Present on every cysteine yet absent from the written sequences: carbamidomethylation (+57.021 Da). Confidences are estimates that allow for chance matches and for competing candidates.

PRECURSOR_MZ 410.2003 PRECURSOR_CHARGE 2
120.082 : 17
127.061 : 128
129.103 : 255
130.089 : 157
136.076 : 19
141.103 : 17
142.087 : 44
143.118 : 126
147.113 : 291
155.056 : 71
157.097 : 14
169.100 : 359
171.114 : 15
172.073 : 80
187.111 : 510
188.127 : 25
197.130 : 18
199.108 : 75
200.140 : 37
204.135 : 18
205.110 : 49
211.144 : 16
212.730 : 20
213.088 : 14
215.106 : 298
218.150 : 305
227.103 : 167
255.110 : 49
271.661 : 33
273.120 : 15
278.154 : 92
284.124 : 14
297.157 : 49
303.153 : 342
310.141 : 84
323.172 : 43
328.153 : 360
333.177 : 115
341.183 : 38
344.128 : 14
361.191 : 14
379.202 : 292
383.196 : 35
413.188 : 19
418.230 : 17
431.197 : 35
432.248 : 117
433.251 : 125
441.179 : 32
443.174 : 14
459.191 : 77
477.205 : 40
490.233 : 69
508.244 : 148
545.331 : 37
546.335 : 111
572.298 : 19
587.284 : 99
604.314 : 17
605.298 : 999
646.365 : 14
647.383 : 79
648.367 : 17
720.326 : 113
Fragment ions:
- y(1)-H2O, 129.103
- y(1), 147.113
- a(2), 187.111
- internal PE-CO, 199.108
- internal DP, 213.088
- b(2), 215.106
- internal PE, 227.103
- y(2), 278.154
- y(5)^2, 303.153
- internal PET-H2O, 310.141
- internal PET, 328.153
- y(3)-H2O, 361.191
- y(3), 379.202
- internal PETM, 459.191
- y(4)-H2O, 490.233
- y(4), 508.244
- y(5)-H2O, 587.284
- y(5), 605.298
- y(6), 720.326
Putative peptide: VDPETMK - secure
Mods: none; Share of listed intensity explained: 62%; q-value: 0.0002; From protein: PepSY domain-containing protein (BruAb1_1622, Q57BP2); Residues: 75-81; Observed mass: 818.386 Da; Order not shown by the fragments: none

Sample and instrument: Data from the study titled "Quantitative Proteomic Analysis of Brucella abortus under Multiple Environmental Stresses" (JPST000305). Organism of origin: Brucella abortus. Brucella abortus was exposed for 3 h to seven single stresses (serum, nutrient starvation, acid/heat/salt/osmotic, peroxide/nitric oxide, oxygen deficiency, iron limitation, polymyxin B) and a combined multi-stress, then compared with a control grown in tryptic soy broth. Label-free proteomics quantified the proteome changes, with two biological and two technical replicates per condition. The sample: strain: 104-M; material: cells. Protein cleavage by trypsin. Spectrometer: Q Exactive.